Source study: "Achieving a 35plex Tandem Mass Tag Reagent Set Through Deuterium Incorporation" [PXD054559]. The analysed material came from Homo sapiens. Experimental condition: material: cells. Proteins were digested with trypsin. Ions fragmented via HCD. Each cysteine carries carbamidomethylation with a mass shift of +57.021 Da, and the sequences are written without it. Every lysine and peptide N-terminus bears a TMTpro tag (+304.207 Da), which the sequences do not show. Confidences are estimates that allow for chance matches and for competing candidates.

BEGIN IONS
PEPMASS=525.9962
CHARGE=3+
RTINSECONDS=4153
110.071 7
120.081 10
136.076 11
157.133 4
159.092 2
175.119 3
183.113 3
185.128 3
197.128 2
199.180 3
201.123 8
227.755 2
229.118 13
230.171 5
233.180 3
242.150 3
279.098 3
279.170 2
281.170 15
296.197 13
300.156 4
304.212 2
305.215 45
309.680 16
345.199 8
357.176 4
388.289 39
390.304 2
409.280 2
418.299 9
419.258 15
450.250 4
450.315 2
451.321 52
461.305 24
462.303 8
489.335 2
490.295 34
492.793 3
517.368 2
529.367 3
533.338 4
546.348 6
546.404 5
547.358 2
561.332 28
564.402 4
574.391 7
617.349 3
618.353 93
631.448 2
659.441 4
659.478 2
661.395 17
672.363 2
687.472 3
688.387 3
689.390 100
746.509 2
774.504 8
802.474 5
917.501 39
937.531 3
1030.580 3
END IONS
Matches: unknown
Neutral mass: 1574.967 Da